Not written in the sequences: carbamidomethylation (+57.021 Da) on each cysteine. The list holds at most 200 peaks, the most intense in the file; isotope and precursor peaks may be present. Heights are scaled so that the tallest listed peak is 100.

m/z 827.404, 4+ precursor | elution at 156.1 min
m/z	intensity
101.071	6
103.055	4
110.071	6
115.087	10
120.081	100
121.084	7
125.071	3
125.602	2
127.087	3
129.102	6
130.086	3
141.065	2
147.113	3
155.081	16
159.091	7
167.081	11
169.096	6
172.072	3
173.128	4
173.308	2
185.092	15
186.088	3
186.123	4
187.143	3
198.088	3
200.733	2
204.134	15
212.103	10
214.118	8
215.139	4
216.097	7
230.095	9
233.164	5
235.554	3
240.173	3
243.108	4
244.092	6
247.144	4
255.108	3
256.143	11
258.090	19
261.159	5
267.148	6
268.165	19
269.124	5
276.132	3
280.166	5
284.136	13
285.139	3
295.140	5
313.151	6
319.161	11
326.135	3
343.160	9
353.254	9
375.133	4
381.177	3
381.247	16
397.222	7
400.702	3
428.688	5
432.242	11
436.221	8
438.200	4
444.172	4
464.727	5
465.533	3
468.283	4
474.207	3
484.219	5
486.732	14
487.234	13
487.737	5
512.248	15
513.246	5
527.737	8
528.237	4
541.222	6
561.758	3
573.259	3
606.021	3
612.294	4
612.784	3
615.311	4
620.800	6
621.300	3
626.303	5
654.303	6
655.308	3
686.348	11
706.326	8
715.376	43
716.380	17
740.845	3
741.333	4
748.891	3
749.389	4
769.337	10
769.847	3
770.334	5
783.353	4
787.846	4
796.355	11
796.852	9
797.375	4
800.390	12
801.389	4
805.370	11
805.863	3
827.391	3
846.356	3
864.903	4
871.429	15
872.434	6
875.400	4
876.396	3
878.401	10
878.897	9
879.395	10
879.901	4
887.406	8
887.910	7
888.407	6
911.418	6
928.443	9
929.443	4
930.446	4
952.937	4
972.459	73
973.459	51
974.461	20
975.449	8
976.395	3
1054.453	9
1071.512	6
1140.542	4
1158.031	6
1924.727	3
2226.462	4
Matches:
* PGLLSM[+15.9949]ANAGPNTNGSQFFITTVPCPWLDGK	99%
Modifications: oxidation on M6 | Formula: C147H224N38O45S2 | Matched intensity: 66% | Cleavages seen: 17 of 30 | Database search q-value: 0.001 | From protein: Peptidyl-prolyl cis-trans isomerase (DASC09_021490, A0AAV5QJB2) | Precursor neutral mass: 3305.587 Da | Order taken from the database: P1-G2, P11-T22, P26-W27
Fragment matches: 120.081 immonium F, 972.459 y(8), 973.459 y(8) isotope, 715.376 y(6), 974.461 y(8) 2nd isotope, 258.090 int. PC, 268.165 b(3), 716.380 y(6) isotope, 155.081 b(2), 381.247 b(4), 204.134 y(2), 512.248 int. PWLD, 871.429 b(9), 486.732 y(8)^2+, 487.234 y(8)^2+ isotope, 284.136 int. PW, 800.390 b(8), 686.348 b(7), 319.161 y(3), 256.143 int. PW-CO, 432.242 y(4), 212.103 int. PN, 353.254 a(4), 928.443 b(10), 230.095 int. PC-CO, 159.091 immonium W, 121.084 immonium F isotope, 397.222 int. PWL, 216.097 int. NT, 101.071 immonium Q, 654.303 int. PCPWL, 911.418 b(10)-NH3, 872.434 b(9) isotope, 541.222 int. PCPW, 1071.512 y(9), 313.151 int. PNT, 267.148 int. FF-CO, 129.102 y(1)-H2O, 233.164 int. FI-CO, 269.124 int. GPN, 513.246 int. PWLD isotope, 261.159 int. FI, 295.140 int. FF, 487.737 y(8)^2+ 2nd isotope, 875.400 y(7), 783.353 b(8)-NH3, 215.139 int. IT, 801.389 b(8) isotope, 438.200 y(7)^2+, 615.311 b(6), 468.283 b(5), 243.108 int. NAG, 186.123 y(2)-H2O, 929.443 b(10) isotope, 930.446 b(10) 2nd isotope, 187.143 int. IT-CO, 127.087 a(2), 240.173 a(3), 285.139 int. PW isotope, 172.072 int. NG, 130.086 y(1)-NH3, 876.396 y(7) isotope, 276.132 int. QF, 655.308 int. PCPWL isotope, 198.088 int. NT-H2O, 147.113 y(1)

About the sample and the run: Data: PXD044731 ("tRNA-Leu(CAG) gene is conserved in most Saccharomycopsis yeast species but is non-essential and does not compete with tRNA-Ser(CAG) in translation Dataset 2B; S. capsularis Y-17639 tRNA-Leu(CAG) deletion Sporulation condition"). The sample was prepared from Saccharomycopsis capsularis. Cells scraped from YM agar after 24 days; Preomics iST lysis, LysC/trypsin digestion, optional iST fractionation; C18 nanoLC (60 or 180 min gradient) on Q Exactive, data-dependent top-12 HCD. Sample conditions: strain: NRRL Y-17639; genotype: tRNA-Leu(CAG) deletion; material: cells; treatment: sporulation condition; medium: YM agar; time: 24 days at 25 °C. The enzyme used for digestion was trypsin. Instrument = Q Exactive; fragmentation = HCD.